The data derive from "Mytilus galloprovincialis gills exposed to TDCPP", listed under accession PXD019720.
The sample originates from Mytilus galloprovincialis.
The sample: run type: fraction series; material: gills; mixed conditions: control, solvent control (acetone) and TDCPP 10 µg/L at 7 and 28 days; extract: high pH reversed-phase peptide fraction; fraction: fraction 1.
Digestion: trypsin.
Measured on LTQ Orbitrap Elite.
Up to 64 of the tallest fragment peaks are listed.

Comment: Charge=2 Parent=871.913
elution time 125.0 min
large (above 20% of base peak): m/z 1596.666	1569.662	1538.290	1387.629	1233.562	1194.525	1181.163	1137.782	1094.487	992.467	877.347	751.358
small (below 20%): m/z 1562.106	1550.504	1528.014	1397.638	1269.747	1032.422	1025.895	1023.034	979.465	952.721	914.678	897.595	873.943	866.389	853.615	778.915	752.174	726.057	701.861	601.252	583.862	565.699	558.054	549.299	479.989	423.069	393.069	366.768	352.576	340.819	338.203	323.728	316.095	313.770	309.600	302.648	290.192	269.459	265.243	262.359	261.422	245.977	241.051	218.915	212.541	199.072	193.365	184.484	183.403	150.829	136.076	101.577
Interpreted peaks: 136.08 (Imm-Y); 199.07 (b2-H2O); 549.30 (y5); 751.36 (y7); 866.39 (y8); 979.47 (y9); 992.47 (b8); 1094.49 (y10); 1194.53 (b10); 1233.56 (y11-NH3)
Top candidate: [Acetyl]-SSLYRDLDSDVSSTR [good]
Modifications: acetylation on the N-terminus | Explained intensity: 27% | Bond coverage: 5 of 14 | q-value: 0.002 | Precursor neutral mass: 1741.811 Da